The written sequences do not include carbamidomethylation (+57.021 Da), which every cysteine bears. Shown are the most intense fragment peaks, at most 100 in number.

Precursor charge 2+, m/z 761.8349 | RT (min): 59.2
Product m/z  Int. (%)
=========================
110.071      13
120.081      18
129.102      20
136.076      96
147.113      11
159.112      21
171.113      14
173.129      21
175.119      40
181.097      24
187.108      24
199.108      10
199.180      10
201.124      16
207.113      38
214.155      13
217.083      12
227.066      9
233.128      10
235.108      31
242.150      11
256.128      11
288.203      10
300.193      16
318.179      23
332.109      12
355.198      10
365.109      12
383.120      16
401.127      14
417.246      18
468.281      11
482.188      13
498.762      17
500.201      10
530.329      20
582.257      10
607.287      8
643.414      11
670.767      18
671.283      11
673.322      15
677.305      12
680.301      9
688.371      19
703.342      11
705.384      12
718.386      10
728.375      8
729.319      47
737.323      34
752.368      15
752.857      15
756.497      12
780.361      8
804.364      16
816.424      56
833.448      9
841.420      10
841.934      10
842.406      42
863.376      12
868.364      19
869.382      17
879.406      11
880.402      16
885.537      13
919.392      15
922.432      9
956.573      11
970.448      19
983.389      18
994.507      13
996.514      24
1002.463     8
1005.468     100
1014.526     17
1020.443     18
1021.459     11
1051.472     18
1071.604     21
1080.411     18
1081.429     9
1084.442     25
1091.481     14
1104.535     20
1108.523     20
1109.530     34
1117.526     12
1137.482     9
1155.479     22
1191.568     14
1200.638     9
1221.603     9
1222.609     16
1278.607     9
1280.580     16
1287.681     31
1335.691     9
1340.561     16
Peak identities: 175.119 = y1 | 582.257 = y4 | 729.319 = y5 | 842.406 = y6 | 1005.468 = y7 | 1104.535 = y8 | 1191.568 = y9 | 1278.607 = y10 | 332.109 = b3 | 227.066 = b2-H2O | 401.127 = b4-H2O | 500.201 = b5-H2O | 217.083 = a2 | 120.081 = imm(F) | 136.076 = imm(Y)
Top candidate: EDSSVYIFEYDR, 90%
Modifications: none
Chemical formula: C68H95N15O25
Monoisotopic mass: 1521.6624 Da
Backbone bonds with an ion: 8 of 11
Protein: EEF1A lysine methyltransferase 1 (Eef1akmt1, Q9CY45)
Order taken from the database: E1-D2, E9-D11
Further peaks fit a co-eluting peptide: YASEDAELLLVGNK, charge 2, m/z 761.40; its peaks: 147.113 = y1 | 235.108 = b2 | 318.179 = y3 | 417.246 = y4 | 530.329 = y5 | 643.414 = y6 | 756.497 = y7 | 885.537 = y8 | 956.573 = y9 | 1071.604 = y10 | 1287.681 = y12

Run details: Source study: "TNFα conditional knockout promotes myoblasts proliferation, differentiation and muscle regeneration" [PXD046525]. Organism of origin: Mus musculus. Proteins were subjected to digestion with trypsin. These are HCD spectra acquired on Orbitrap Exploris 480.